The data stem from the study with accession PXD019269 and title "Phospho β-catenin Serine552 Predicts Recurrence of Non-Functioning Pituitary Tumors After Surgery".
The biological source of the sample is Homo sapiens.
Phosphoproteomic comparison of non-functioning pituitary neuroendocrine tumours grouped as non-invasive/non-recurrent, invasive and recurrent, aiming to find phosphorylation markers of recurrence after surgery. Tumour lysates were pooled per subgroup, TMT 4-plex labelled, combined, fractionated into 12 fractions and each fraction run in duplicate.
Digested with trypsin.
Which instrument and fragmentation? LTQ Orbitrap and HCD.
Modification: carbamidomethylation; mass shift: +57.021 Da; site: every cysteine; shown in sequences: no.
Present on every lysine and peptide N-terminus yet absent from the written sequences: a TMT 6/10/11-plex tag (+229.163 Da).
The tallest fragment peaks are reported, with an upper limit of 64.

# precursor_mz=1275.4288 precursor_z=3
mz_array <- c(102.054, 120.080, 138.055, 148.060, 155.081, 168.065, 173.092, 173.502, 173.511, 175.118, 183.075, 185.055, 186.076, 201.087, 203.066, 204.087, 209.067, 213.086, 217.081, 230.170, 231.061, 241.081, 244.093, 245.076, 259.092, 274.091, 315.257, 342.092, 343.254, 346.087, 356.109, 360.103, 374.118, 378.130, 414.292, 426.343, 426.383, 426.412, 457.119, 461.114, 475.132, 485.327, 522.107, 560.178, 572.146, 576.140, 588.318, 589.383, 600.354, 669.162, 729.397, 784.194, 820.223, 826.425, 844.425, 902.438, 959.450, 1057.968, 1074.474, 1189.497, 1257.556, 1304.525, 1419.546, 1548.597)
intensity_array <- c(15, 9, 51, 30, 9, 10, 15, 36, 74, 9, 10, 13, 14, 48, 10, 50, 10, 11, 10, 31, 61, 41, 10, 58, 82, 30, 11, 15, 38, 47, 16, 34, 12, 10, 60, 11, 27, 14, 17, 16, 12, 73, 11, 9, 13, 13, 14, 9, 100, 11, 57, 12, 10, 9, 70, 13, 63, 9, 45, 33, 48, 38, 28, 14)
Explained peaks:
imm. E: 102.054
imm. F: 120.080
y1: 148.060
int. EA-28: 173.092
int. EA-18: 183.075
int. EA: 201.087
int. DD-28: 203.066
int. DE-28: 217.081
cleaved tag: 230.170
int. DD: 231.061
int. DE: 245.076
y2-18: 259.092
a1: 315.257
int. DED-18: 342.092
b1: 343.254
int. DDD: 346.087
int. DEE-18: 356.109
int. DED: 360.103
int. DEE: 374.118
int. DDF: 378.130
b2: 414.292
int. DDDD: 461.114
int. DEDD: 475.132
b3: 485.327
b4: 600.354
b5: 729.397
b6: 844.425
b7: 959.450
b8: 1074.474
b9: 1189.497
b10: 1304.525
b11: 1419.546
b12: 1548.597
Possible peptides:
* LAADEDDDDDDEEDDDEDDDDDDFDDEEAEE - very likely
PTMs: only the fixed ones
Elemental formula: C144[13C]4H203N32[15N]O86
Monoisotopic mass: 3823.2630 Da
Precursor error: +0.4 ppm
Matched intensity: 65%
Backbone bonds with an ion: 13 of 30
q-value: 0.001
Specificity: one end was not made by the enzyme